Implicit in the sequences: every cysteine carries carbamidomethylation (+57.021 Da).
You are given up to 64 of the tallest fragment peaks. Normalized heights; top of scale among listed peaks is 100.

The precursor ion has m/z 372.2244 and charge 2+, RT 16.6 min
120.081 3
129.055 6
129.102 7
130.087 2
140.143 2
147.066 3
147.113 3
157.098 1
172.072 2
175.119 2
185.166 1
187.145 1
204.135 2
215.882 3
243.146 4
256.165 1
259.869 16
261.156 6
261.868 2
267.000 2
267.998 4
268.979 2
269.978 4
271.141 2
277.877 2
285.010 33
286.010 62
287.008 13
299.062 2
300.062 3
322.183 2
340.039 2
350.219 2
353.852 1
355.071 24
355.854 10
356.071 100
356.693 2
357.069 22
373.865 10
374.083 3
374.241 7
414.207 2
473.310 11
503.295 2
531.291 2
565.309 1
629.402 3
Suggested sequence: GGGVVLGGK
Conf.: 90%
Runners-up: -
Mods: none
What each peak is: {"147.113": "y1", "204.135": "y2", "261.156": "y3", "374.241": "y4", "473.310": "y5", "629.402": "y7", "172.072": "b3", "271.141": "b4", "129.102": "y1-H2O", "130.087": "y1-NH3", "243.146": "y3-H2O"}

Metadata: The digestion used trypsin. The measurements used LTQ Orbitrap Elite as the mass spectrometer and HCD for fragmentation.